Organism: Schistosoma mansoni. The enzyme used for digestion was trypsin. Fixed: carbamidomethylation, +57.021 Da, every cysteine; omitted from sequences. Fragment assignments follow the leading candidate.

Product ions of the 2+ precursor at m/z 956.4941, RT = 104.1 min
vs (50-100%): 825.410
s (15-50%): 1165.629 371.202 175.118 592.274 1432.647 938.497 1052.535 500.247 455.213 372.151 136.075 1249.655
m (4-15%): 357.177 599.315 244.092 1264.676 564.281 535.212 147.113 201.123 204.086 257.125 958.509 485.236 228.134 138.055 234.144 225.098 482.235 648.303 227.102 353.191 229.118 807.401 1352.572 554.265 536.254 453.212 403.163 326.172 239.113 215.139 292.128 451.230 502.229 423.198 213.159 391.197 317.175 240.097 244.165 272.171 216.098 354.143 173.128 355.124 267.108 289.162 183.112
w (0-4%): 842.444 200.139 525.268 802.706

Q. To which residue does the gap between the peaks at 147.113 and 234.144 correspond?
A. Subtraction gives 87.031, which matches the residue mass of serine (S) (87.032).

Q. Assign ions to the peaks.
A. 136.075: Imm-Y, 147.113: y1, 200.139: int LN-28, 201.123: a2, 213.159: int VL, 216.098: int DQ-28, 225.098: int HS, 227.102: int PE, 228.134: int LN, 229.118: b2, 234.144: y2, 239.113: int EH-28, 244.092: int DQ, 257.125: int QQ, 267.108: int EH, 292.128: int QY, 326.172: int PEV, 353.191: y3-18, 354.143: int EHS, 357.177: b3, 371.202: y3, 372.151: int DQQ, 391.197: int QYV, 453.212: int VEHS, 455.213: int PEVE, 482.235: y4-18, 485.236: b4, 500.247: y4, 535.212: int DQQY, 592.274: int PEVEH, 599.315: y5, 648.303: b5, 807.401: y7-18, 825.410: y7, 842.444: y14^2, 938.497: y8, 1052.535: y9, 1165.629: y10, 1264.676: y11

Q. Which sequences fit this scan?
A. IDQQYVLNIPEVEHSK
ID confidence: near certain

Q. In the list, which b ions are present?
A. b2, b3, b4 and b5.

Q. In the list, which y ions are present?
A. y1, y2, y3, y4, y5, y7, y8, y9, y10, y11 and y14.